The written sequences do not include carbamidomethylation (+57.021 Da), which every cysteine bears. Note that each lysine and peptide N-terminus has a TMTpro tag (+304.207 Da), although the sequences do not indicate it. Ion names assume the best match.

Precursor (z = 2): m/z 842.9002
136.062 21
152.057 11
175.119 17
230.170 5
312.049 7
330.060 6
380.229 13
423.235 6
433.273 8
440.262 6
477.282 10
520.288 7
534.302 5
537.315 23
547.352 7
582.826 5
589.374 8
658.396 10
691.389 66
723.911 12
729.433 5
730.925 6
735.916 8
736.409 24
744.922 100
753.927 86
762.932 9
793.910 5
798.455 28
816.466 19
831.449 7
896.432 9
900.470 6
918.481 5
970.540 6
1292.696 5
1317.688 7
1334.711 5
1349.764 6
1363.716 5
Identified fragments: y1 (175.119), y4-NH3 (423.235), b1 (433.273), y4 (440.262), y5-NH3 (520.288), y5 (537.315), b2 (589.374), b3-H3PO4 (658.396), y7 (691.389), b4-H3PO4 (729.433), precursor-H3PO4²⁺ (793.910), y9-H3PO4 (831.449), b5-H3PO4 (896.432)
Proposed peptide: QRS(+79.97)AS(+79.97)PGPPPAR
How sure: very high, 99%
Mods: phosphorylation on S3 and phosphorylation on S5
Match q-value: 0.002

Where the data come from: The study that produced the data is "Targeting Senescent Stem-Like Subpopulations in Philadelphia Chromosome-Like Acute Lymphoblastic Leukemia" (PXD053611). The sample under study is from Mus musculus. Experimental condition: run type: fraction series; material: leukemia cells from xenograft; health: CRLF2-rearranged Ph-like B-cell acute lymphoblastic leukemia; treatment: ruxolitinib in vivo; extract: TiO2 phosphopeptide enrichment; mixed channels: ruxolitinib 0, 3, 7, 28, 56 days in two xenograft models; fraction: 11. The proteins had been digested by trypsin. The instrument was Q Exactive HF, and the fragmentation method was HCD.